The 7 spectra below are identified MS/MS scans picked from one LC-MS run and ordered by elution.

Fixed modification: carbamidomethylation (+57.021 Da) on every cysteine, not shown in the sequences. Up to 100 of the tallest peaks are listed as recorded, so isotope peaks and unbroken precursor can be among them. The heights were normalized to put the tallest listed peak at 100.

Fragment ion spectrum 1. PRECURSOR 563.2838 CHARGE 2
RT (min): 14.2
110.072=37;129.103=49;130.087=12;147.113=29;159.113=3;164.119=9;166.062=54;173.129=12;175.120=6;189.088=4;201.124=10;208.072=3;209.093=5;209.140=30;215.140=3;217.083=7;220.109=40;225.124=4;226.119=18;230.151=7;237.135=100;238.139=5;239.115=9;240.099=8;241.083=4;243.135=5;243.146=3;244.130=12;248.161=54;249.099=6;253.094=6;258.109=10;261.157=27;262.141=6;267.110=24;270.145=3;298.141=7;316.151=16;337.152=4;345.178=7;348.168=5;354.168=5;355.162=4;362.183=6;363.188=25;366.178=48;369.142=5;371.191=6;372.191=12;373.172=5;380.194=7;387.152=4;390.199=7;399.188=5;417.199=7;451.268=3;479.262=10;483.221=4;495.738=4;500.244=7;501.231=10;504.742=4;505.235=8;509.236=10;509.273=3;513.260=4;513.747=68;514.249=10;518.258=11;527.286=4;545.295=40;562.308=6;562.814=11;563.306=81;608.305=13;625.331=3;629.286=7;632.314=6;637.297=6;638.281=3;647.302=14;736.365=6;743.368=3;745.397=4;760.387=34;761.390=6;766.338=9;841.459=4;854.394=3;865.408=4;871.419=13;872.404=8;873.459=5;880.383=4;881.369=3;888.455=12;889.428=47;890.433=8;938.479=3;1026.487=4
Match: VHELEQQ[Deamidated]NK
How sure: fairly confident, 90%
From protein: Neurofilament light polypeptide (NEFL, P07196)
Labelled peaks: b2 = 237.14; y8^2+ = 513.75; y1-H2O = 129.10; b3 = 366.18; y7 = 889.43; Imm-H = 110.07; y6 = 760.39; a2 = 209.14; y1 = 147.11; y2 = 261.16; internal HE = 267.11; y5 = 647.30; y7-H2O = 871.42; b5 = 608.31; y1-NH3 = 130.09; y2-NH3 = 244.13; y3-H2O = 372.19; y4 = 518.26; y4-NH3 = 501.23; internal HELE = 509.24; b4 = 479.26; internal EQ = 258.11; y8^2+ iso1 = 514.25; internal HE-CO = 239.12; y8-NH3^2+ = 505.24; internal EQ-H2O = 240.10; y7 iso1 = 890.43; y7-NH3 = 872.40; y4-H2O = 500.24; y5-H2O = 629.29; internal HEL = 380.19; y3 = 390.20; internal HEL-H2O = 362.18; internal HE-H2O = 249.10; b6 = 736.37; internal LEQ = 371.19; y6 iso1 = 761.39; internal EL = 243.14; b3-H2O = 348.17; y3-NH3 = 373.17; b2 iso1 = 238.14; internal EQQ[Deamidated]-H2O = 369.14; internal EL-H2O = 225.12; b7 = 865.41; internal EQQ[Deamidated] = 387.15; y8-H2O^2+ = 504.74; y8 = 1026.49; internal EL-CO = 215.14; a4 = 451.27; y2-H2O = 243.15

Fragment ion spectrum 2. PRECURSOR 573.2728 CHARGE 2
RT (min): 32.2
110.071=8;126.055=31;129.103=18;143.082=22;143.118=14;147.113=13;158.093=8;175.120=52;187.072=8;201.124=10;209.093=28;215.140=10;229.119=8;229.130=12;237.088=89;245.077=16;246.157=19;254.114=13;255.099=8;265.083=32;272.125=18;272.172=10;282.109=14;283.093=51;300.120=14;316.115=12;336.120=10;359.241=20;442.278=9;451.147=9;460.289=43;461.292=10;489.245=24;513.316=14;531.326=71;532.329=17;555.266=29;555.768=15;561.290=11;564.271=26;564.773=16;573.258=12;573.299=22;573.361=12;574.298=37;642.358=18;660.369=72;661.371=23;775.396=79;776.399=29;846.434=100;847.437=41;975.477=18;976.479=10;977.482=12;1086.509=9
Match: [Acetyl]-QEADEATLAR
How sure: confident, 99%
From protein: Glial fibrillary acidic protein (GFAP, P14136)
Labelled peaks: y8 = 846.43; y7 = 775.40; y6 = 660.37; y5 = 531.33; y1 = 175.12; b2-NH3 = 283.09; y4 = 460.29; y8 iso1 = 847.44; y7 iso1 = 776.40; prec-H2O^2+ = 564.27; y6 iso1 = 661.37; a1 = 143.08; y3 = 359.24; y2 = 246.16; y6-H2O = 642.36; a2 = 272.13; y9 = 975.48; y5 iso1 = 532.33; internal DE = 245.08; prec-H2O^2+ iso1 = 564.77; b2 = 300.12; y5-H2O = 513.32; b2-H2O = 282.11; y9 iso2 = 977.48; internal EAD = 316.12; y2-NH3 = 229.13; y9 iso1 = 976.48; internal TL = 215.14; y4 iso1 = 461.29; y4-H2O = 442.28; internal AD = 187.07; y1-NH3 = 158.09

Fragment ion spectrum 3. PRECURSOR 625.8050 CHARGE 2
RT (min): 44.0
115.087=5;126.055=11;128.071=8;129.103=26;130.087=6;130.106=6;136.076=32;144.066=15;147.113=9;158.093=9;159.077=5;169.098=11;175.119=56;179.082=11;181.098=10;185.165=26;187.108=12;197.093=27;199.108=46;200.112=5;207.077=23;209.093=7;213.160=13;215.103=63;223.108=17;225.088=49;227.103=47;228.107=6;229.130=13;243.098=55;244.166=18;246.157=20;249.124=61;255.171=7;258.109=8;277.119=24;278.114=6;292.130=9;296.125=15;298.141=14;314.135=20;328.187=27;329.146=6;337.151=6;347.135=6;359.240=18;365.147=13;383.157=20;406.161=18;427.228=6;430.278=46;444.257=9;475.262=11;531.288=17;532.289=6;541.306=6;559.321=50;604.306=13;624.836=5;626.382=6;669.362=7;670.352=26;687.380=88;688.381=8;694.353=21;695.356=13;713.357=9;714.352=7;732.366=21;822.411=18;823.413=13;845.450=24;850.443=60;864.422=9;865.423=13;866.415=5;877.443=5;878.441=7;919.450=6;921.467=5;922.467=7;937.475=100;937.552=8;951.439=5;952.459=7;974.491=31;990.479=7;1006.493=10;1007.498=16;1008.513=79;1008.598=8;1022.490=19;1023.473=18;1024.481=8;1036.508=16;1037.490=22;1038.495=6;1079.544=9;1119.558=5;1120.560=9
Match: [Acetyl]-EAASYQEALAR
How sure: confident, 99%
From protein: Glial fibrillary acidic protein (GFAP, P14136)
Labelled peaks: y8 = 937.48; y6 = 687.38; y9 = 1008.51; a2 = 215.10; y7 = 850.44; y1 = 175.12; b2 = 243.10; y5 = 559.32; b2-H2O = 225.09; y4 = 430.28; Imm-Y = 136.08; y6-NH3 = 670.35; b3 = 314.14; y2 = 246.16; b4-H2O = 383.16; y3 = 359.24; a1 = 144.07; b3-H2O = 296.13; y2-NH3 = 229.13; y10 = 1079.54; internal YQ = 292.13; y1-NH3 = 158.09; internal QE = 258.11; y6 iso1 = 688.38; internal QEA = 329.15; y5-H2O = 541.31; internal AS = 159.08

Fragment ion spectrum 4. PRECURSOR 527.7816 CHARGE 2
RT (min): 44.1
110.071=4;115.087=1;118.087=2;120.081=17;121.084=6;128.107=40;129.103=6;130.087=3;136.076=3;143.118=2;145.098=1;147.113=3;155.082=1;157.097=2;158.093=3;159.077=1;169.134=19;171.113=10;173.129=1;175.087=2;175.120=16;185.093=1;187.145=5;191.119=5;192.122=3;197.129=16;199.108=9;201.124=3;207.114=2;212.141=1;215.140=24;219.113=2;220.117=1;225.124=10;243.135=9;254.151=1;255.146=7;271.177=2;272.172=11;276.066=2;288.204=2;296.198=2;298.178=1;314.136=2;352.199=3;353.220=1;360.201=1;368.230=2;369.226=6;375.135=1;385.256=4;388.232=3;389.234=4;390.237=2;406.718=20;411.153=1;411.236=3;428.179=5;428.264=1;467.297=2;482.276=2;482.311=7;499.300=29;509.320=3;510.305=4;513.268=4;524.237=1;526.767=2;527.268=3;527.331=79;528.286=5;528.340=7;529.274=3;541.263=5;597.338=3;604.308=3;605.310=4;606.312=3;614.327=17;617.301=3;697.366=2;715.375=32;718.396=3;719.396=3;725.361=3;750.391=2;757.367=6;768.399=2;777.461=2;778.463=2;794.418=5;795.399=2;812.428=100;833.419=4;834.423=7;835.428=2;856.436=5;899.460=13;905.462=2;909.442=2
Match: [Acetyl]-LSPTDNLPR
How sure: confident, 99%
From protein: 2',3'-cyclic-nucleotide 3'-phosphodiesterase (CNP, P09543)
Labelled peaks: y7 = 812.43; a1 = 128.11; y6 = 715.38; y4 = 499.30; a2 = 215.14; y7^2+ = 406.72; y5 = 614.33; y1 = 175.12; y8 = 899.46; y2 = 272.17; b2-H2O = 225.12; internal PT-CO = 171.11; internal PT = 199.11; b2 = 243.14; y2-NH3 = 255.15; internal PTDNL = 541.26; internal PTDN = 428.18; y7-H2O = 794.42; y3 = 385.26; y1-NH3 = 158.09; y7-NH3 = 795.40; y3-NH3 = 368.23; y4-NH3 = 482.28; internal SP-CO = 157.10; internal PTD = 314.14; y6-H2O = 697.37; internal SP = 185.09

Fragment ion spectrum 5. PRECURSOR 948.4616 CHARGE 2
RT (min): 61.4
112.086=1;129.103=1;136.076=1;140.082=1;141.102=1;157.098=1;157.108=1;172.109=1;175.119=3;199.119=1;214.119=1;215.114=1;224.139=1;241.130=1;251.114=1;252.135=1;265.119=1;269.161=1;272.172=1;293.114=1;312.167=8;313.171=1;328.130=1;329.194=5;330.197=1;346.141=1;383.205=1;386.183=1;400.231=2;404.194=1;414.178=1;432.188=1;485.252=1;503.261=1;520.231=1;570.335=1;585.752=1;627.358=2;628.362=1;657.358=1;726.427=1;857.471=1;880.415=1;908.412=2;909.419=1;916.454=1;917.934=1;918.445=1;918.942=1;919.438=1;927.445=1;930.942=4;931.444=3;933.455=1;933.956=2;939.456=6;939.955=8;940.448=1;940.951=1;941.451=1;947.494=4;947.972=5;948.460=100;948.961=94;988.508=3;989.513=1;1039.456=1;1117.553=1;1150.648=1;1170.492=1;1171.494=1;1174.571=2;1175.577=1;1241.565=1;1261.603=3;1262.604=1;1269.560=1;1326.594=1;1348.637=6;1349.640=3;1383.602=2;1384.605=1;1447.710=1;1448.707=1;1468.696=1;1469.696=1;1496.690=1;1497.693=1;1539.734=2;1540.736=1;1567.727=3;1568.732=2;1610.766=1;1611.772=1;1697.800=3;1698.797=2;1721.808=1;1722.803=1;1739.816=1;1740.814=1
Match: [Acetyl]-RSYVSSGEMMVGGLAPGR
How sure: confident, 99%
From protein: Glial fibrillary acidic protein (GFAP, P14136)
Labelled peaks: prec^2+ = 948.46; prec^2+ iso1 = 948.96; prec-NH3^2+ = 939.96; y3-NH3 = 312.17; prec-H2O^2+ = 939.46; y14 = 1348.64; y3 = 329.19; b15 = 1567.73; y14 iso1 = 1349.64; y13 = 1261.60; y1 = 175.12; y10 = 988.51; y17 = 1697.80; y7 = 627.36; y17 iso1 = 1698.80; b15 iso1 = 1568.73; y12 = 1174.57; b13 = 1383.60; a15 = 1539.73; y4 = 400.23; b8 = 908.41; y15 = 1447.71; b10 = 1170.49; y13 iso1 = 1262.60; y8 = 726.43; b9 = 1039.46; prec-NH3^2+ iso1 = 940.45; b1 = 199.12; y4-NH3 = 383.21; a15 iso1 = 1540.74; y16 = 1610.77; y15 iso1 = 1448.71; b14 = 1496.69; y9 = 857.47; a14 = 1468.70; b3-NH3 = 432.19; y10 iso1 = 989.51; Imm-Y = 136.08; y12 iso1 = 1175.58; b11 = 1269.56; b13 iso1 = 1384.61; b14 iso1 = 1497.69; b10^2+ = 585.75; b17 = 1721.81; a11 = 1241.57; y11 = 1117.55; y6 = 570.34; prec-NH3^2+ iso2 = 940.95; y16 iso1 = 1611.77; b8 iso1 = 909.42; b10 iso1 = 1171.49; b17 iso1 = 1722.80; a8 = 880.42; internal VG-CO = 129.10; a14 iso1 = 1469.70; prec-NH3^2+ iso3 = 941.45; b9^2+ = 520.23; internal VG = 157.10; b12 = 1326.59; y3-NH3 iso1 = 313.17; internal VGG = 214.12; y2-NH3 = 215.11; y7 iso1 = 628.36; Imm-R-NH3 = 112.09; y1-H2O = 157.11; y3 iso1 = 330.20

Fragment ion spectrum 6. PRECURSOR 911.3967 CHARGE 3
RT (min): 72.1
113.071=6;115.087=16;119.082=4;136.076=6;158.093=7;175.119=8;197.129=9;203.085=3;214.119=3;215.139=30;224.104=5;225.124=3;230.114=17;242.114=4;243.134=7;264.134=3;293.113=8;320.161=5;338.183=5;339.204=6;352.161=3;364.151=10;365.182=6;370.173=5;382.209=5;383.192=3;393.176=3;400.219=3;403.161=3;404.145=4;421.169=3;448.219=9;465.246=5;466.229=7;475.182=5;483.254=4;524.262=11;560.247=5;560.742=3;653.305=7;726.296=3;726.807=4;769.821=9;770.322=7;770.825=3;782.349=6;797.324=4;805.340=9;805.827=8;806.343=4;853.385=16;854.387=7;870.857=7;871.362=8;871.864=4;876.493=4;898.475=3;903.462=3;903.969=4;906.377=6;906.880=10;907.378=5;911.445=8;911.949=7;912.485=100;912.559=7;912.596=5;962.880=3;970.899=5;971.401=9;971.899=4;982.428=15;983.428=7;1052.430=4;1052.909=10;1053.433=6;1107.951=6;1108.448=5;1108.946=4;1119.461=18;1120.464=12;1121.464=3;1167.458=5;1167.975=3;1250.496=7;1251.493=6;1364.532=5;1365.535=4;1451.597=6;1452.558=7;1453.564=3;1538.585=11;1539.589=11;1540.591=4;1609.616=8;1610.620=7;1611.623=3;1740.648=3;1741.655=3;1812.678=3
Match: EIR[Deamidated]TQYEAMASSNMHEAEEWYR
How sure: confident, 99%
From protein: Glial fibrillary acidic protein (GFAP, P14136)
Labelled peaks: a2 = 215.14; y6 = 853.39; y7 = 982.43; y3 = 524.26; y15^2+ iso1 = 906.88; internal YEA = 364.15; y12^2+ = 769.82; y13^2+ = 805.34; y16^2+ iso1 = 971.40; y14^2+ iso1 = 871.36; y1 = 175.12; y12^2+ iso1 = 770.32; y4 = 653.31; y6 iso1 = 854.39; y1-NH3 = 158.09; y7 iso1 = 983.43; b2 = 243.13; y14^2+ = 870.86; y11 = 1451.60; y5 = 782.35; y15^2+ = 906.38; Imm-Y = 136.08; y18-NH3^2+ = 1107.95; y18-NH3^2+ iso1 = 1108.45; b3-H2O = 382.21; y16^2+ = 970.90; y15^2+ iso2 = 907.38; y2 = 338.18; y8^2+ = 560.25; y17^2+ = 1052.43; b4-H2O = 483.25; y16^2+ iso2 = 971.90; y14^2+ iso2 = 871.86; y18-NH3^2+ iso2 = 1108.95; b2-H2O = 225.12; y12^2+ iso2 = 770.83; b3 = 400.22; b3-NH3 = 383.19; internal QYE-H2O = 403.16; internal QYE = 421.17; internal TQY = 393.18

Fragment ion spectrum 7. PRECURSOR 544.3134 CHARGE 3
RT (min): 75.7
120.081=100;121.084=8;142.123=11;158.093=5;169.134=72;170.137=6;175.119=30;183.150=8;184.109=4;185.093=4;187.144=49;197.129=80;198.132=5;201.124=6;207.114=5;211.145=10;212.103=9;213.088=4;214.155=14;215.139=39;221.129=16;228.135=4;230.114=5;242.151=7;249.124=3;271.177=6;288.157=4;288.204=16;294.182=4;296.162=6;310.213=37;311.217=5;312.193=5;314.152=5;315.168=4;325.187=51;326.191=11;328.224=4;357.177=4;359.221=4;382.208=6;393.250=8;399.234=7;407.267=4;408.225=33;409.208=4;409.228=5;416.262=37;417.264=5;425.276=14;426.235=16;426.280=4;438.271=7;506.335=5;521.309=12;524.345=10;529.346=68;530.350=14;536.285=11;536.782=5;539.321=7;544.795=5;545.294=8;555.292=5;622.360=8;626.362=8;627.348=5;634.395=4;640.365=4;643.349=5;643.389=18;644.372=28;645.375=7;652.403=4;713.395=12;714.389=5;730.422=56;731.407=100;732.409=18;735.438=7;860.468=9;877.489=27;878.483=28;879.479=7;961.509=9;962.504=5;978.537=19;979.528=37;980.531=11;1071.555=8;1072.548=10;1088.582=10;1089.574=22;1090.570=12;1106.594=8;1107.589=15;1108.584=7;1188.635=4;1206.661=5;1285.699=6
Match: ITIPVQTFSNLQIR as its M+1 isotope
How sure: fairly confident, 85%
Not ruled out: anything else - doubtful, 15%
From protein: Glial fibrillary acidic protein (GFAP, P14136)
Labelled peaks: Imm-F = 120.08; b2-H2O = 197.13; y4 = 529.35; y6 = 730.42; internal PVQ = 325.19; a2 = 187.14; b2 = 215.14; b3-H2O = 310.21; y3 = 416.26; y1 = 175.12; y7 = 877.49; y9-NH3 = 1089.57; y8 = 978.54; y5 = 643.39; internal TF-CO = 221.13; internal PVQT = 426.24; y2 = 288.20; y9 iso1 = 1107.59; b4 = 425.28; y4 iso1 = 530.35; internal LQ-CO = 214.16; y9-NH3 iso1 = 1090.57; y6-NH3 = 713.40; internal PVQ iso1 = 326.19; b5 = 524.35; y9-H2O = 1088.58; internal IP = 211.15; internal QT-H2O = 212.10; y7-NH3 = 860.47; y8-NH3 = 961.51; y9 = 1106.59; internal IP-CO = 183.15; y5-NH3 = 626.36; Imm-F iso1 = 121.08; y3-NH3 = 399.23; internal IPVQ = 438.27; internal LQ = 242.15; y9 iso2 = 1108.58; b7-H2O = 735.44; y2-NH3 = 271.18; y11-NH3 = 1285.70; y11-NH3^2+ = 643.35; y1-NH3 = 158.09; b3-H2O iso1 = 311.22; b5-H2O = 506.34; internal QT = 230.11; internal TIP = 312.19; y3 iso1 = 417.26; b2-H2O iso1 = 198.13; internal TIP-H2O = 294.18; b4 iso1 = 426.28; b6 = 652.40; b3 = 328.22; internal VQ = 228.14; b4-H2O = 407.27; b6-H2O = 634.40; y10-NH3 = 1188.64; internal SNL = 315.17; internal TF = 249.12

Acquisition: The biological source of the sample is Homo sapiens. Sample conditions: clinical group: histologically normal; time: adult; material: spinal cord; extract: SDS-PAGE gel protein fractionation; method: gel fractionation, LTQ Orbitrap Elite; fraction: 14. Digest: trypsin. Dissociation method: HCD.